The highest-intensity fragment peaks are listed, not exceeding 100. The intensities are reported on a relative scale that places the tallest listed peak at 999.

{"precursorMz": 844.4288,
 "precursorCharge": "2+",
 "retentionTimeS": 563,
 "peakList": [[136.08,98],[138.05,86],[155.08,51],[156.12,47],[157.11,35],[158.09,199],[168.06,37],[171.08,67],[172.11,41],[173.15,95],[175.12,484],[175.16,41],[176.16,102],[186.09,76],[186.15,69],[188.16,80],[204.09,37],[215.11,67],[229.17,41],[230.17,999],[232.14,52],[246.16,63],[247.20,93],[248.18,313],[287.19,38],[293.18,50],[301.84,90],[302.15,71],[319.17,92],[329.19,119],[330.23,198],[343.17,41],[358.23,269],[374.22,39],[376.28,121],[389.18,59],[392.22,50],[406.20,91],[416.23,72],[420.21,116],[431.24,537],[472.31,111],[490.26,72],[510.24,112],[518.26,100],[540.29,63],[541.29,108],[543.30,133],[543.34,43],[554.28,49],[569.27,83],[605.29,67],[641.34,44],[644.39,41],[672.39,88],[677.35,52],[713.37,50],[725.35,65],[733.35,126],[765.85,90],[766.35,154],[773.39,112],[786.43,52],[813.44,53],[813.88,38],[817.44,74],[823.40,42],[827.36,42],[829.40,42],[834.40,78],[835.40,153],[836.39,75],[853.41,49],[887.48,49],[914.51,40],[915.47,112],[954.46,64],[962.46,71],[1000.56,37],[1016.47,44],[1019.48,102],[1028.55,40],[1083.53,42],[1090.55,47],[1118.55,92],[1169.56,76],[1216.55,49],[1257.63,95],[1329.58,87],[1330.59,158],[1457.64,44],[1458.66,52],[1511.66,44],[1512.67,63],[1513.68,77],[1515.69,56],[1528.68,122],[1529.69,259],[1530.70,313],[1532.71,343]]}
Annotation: 230.17 = cleaved tag, 431.24 = y4, 175.12 = y1, 158.09 = y1-NH3, 1330.59 = y12, 773.39 = y7, 915.47 = b6, 472.31 = b2, 1257.63 = b9, 672.39 = b4, 246.16 = y2, 786.43 = b5, 887.48 = a6, 1216.55 = y11, 1016.47 = y9, 543.34 = b3, 644.39 = a4, 343.17 = y3-NH3, 1028.55 = b7, 1000.56 = a7, 157.11 = y1-H2O
Proposed peptide: K[+229.1629]NAENELNDANAR (tentative); else [+229.1629]-KNAENELNDANAR (tentative)
These differ only in where the modification sits.
Precursor neutral mass: 1686.843 Da

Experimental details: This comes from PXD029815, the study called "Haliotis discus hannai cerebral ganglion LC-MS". Organism(s): Haliotis discus hannai. Experimental condition: run type: fraction series; material: cerebral ganglion; time of day: 00:00 (group D) and 12:00 (group L) mixed in TMT set. The peptides come from proteins digested with trypsin. Instrument = LTQ FT; fragmentation = HCD.